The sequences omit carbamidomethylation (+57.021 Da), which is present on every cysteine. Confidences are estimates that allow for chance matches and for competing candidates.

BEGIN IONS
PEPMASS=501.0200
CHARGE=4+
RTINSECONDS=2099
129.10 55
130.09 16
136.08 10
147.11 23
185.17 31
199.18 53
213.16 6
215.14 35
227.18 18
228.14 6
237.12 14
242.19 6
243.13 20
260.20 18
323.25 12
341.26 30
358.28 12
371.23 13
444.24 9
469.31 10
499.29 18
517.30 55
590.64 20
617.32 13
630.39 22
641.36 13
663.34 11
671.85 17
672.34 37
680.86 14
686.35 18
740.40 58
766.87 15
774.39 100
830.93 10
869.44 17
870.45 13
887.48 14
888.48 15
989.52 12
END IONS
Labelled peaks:
- y1, 147.11
- y2, 260.20
- y4, 517.30
- y5, 630.39
- y7, 888.48
- y8, 989.52
- y11++, 680.86
- y13++, 766.87
- b2, 242.19
- b3, 341.26
- b4, 469.31
- b6, 641.36
- b12++, 686.35
- y1-H2O, 129.10
- y1-NH3, 130.09
- y3-NH3, 371.23
- y4-H2O, 499.29
- y7-H2O, 870.45
- y11-H2O++, 671.85
- y11-NH3++, 672.34
- b3-H2O, 323.25
- int. LV-CO, 185.17
- int. LV, 213.16
- int. Q(+0.98)L-CO, 215.14
- int. VQ, 228.14
- int. Q(+0.98)L, 243.13
Candidate: KLVQGDQDKTEQ(+0.98)LEQLK
Match confidence: 0.95
Modified residues: deamidation on Q12; Calculated monoisotopic mass: 2000.0426 Da; Explained intensity: 60%; Bonds covered: 10 of 16; From protein: Calcium-binding and coiled-coil domain-containing protein 2 (CALCOCO2, Q13137); Position in protein: 246-262; Stretches of unproven order: K1-L2, G5-D6, Q7-K9, E11-Q12, E14-Q15

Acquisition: The sample analysed here came from Homo sapiens. MS/MS fragmentation: HCD.